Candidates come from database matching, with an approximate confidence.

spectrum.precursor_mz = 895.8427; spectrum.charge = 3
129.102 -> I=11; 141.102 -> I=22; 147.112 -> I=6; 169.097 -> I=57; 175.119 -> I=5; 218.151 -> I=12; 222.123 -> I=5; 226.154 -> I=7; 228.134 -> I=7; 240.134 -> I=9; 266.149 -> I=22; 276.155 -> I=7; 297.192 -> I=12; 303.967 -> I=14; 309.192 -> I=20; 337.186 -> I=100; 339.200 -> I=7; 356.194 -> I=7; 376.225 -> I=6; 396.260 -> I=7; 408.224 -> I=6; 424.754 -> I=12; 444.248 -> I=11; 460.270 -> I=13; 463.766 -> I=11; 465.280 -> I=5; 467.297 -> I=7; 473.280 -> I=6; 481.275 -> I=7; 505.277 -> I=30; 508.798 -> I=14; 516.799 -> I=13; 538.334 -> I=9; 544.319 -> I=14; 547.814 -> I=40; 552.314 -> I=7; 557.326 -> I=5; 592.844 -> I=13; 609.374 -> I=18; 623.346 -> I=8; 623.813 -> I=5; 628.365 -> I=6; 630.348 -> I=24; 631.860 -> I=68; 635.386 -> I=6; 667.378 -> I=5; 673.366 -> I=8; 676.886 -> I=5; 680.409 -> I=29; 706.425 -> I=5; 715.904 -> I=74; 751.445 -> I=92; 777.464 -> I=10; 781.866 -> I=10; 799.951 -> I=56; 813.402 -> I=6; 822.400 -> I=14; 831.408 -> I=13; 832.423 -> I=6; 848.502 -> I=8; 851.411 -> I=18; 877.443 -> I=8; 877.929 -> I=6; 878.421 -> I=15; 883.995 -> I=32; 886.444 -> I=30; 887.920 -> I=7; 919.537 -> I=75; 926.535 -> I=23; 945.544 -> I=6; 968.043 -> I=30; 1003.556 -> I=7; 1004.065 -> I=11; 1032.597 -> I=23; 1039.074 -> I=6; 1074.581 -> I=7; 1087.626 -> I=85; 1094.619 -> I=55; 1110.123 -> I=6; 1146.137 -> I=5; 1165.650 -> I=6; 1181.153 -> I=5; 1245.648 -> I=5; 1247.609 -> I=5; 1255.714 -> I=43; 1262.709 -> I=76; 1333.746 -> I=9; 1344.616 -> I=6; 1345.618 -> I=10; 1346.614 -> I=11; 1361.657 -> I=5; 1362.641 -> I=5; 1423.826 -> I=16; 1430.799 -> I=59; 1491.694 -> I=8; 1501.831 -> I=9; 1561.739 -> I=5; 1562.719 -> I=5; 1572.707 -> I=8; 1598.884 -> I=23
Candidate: KPVAAAAAAPAPAPAPAPAPAPAKPKEEK (prob. 99%)
Mods: none | Elemental formula: C123H201N33O34 | Calculated monoisotopic mass: 2684.5014 Da | Error: +1.8 ppm | Bonds covered: 22 of 28 | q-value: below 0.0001 | Protein match: Myosin light chain 1/3, skeletal muscle isoform (MYL1, P05976) | Protein's organism: Homo sapiens | Measured neutral mass: 2684.506 Da | Stretches of unproven order: K1-P2, P20-A21, P22-K24, P25-E27
Explained peaks: y1 = 147.112; y2 = 276.155; y5 = 630.348; y8 = 926.535; y8(2+) = 463.766; y10 = 1094.619; y10(2+) = 547.814; y11 = 1165.650; y12 = 1262.709; y12(2+) = 631.860; y13 = 1333.746; y13(2+) = 667.378; y14 = 1430.799; y14(2+) = 715.904; y15 = 1501.831; y16 = 1598.884; y16(2+) = 799.951; y18(2+) = 883.995; y20(2+) = 968.043; y21(2+) = 1003.556; y22(2+) = 1039.074; y23(2+) = 1074.581; y24(2+) = 1110.123; y26(2+) = 1181.153; b2 = 226.154; b4 = 396.260; b5 = 467.297; b6 = 538.334; b7 = 609.374; b8 = 680.409; b9 = 751.445; b9(2+) = 376.225; b10 = 848.502; b10(2+) = 424.754; b11 = 919.537; b11(2+) = 460.270; b12(2+) = 508.798; b13 = 1087.626; b13(2+) = 544.319; b14(2+) = 592.844; b15 = 1255.714; b15(2+) = 628.365; b16(2+) = 676.886; y1-H2O = 129.102; y12-NH3(2+) = 623.346; int(AP-CO) = 141.102; int(AP) = 169.097; int(AAP) = 240.134; int(PAP) = 266.149; int(PAK) = 297.192; int(APAP) = 337.186; int(PVAA) = 339.200; int(PAPAK) = 465.280; int(PVAAAA) = 481.275; int(PAPAPA) = 505.277; y21(2+) iso1 = 1004.065

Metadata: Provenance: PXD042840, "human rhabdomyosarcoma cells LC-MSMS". Species of origin: Homo sapiens. Sample details: strain: RD cell line; EV-A71 strain H; material: cells; medium: DMEM with 2% FBS; treatment: EV-A71 infection + Pien Tze Huang; dose: 20 µg/mL Pien Tze Huang; MOI 0.01; time: 24 h. Proteolytic enzyme: trypsin. Instrument = Q Exactive HF; fragmentation = HCD.